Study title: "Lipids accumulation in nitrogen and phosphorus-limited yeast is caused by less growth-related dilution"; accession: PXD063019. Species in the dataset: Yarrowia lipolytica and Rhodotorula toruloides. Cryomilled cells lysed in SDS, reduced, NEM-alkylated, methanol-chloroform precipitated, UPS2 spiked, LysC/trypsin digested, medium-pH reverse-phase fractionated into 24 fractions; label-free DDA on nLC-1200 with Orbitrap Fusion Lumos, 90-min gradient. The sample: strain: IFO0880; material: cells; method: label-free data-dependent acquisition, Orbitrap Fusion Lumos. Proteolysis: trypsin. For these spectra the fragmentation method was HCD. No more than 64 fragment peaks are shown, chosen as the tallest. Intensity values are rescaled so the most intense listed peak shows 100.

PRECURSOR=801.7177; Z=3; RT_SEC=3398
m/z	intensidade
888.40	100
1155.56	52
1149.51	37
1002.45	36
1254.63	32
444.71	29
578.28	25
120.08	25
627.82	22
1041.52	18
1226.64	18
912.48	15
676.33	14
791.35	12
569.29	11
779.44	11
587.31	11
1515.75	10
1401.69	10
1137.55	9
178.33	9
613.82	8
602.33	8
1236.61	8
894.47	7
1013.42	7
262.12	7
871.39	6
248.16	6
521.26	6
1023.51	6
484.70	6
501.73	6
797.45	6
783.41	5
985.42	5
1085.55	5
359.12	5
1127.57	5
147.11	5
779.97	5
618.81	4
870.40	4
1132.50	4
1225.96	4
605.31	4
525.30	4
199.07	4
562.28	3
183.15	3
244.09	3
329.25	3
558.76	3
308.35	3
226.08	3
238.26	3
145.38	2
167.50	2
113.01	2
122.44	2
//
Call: ESTLRPIDENVFNPDNNAETK (99%)
Molecular formula: C101H159N29O39 | Precursor error: -1.5 ppm | Explained intensity: 85% | Bonds covered: 14 of 20 | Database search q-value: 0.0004 | Observed mass: 2402.131 Da
Ions assigned:
mz,ion
120.08,F immonium
147.11,y1+
199.07,b2-H2O+
226.08,int. EN-H2O
244.09,int. EN
248.16,y2+
262.12,int. FN
359.12,int. DEN
444.71,y8++
501.73,y9++
521.26,b9++
562.28,y5+
578.28,b10++
587.31,b5+
618.81,b11-H2O++
627.82,b11++
676.33,y6+
779.44,b7-H2O+
791.35,y7+
797.45,b7+
870.40,y8-H2O+
888.40,y8+
894.47,b8-H2O+
912.48,b8+
985.42,y9-NH3+
1002.45,y9+
1023.51,b9-H2O+
1041.52,b9+
1127.57,a10+
1132.50,y10-NH3+
1137.55,y20++
1149.51,y10+
1155.56,b10+
1226.64,a11+
1236.61,b11-H2O+
1254.63,b11+
1401.69,b12+
1515.75,b13+